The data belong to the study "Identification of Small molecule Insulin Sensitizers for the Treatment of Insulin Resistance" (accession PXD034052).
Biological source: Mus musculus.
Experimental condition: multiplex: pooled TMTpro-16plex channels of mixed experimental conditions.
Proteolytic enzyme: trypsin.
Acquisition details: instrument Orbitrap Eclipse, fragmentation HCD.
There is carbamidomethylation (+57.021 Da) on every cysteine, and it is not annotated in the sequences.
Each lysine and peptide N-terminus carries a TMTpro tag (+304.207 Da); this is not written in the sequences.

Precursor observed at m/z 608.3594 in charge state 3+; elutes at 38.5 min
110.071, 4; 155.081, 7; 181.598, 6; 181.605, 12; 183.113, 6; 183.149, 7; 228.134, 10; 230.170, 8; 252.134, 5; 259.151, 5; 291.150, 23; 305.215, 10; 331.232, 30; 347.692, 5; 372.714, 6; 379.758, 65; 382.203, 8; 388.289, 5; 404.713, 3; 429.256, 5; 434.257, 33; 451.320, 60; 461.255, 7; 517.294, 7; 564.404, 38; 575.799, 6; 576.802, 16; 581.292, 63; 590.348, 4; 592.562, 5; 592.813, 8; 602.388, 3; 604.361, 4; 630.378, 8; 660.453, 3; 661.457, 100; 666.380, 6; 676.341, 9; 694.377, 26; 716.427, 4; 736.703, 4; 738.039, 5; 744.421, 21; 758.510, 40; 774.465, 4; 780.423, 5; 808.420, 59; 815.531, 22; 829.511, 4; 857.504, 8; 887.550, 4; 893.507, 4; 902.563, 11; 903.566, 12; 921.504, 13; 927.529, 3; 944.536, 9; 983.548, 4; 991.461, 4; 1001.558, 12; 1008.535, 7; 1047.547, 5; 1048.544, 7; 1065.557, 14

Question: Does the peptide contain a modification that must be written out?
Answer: Yes. Mods: oxidation on M2.

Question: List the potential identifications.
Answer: EM(ox)LNISGPPLK (confident, 99%)

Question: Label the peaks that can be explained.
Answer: y1 (451.320), y2 (564.404), y3 (661.457), y3^2+ (331.232), y4 (758.510), y4^2+ (379.758), y5 (815.531), y6 (902.563), b1 (434.257), b2 (581.292), b3 (694.377), b4 (808.420), b5 (921.504), b6 (1008.535), b7 (1065.557), b2-CH4SO (517.294), b3-CH4SO (630.378), b4-CH4SO (744.421), b5-CH4SO (857.504), b6-CH4SO (944.536), b7-CH4SO (1001.558), b7-H2O (1047.547), a3 (666.380), a4 (780.423), a5 (893.507), internal-GP (155.081), internal-LN (228.134), internal-GPP (252.134), intact tag (305.215)

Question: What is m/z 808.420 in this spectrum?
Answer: Ion b4 is the peak at m/z 808.420: the first 4 residues (EMLN), charge 1+.

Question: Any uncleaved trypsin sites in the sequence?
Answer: No, none.

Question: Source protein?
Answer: Cytosol aminopeptidase (Lap3, Q9CPY7), residues 69 to 79.

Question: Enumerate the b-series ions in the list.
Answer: b1, b2, b3, b4, b5, b6 and b7.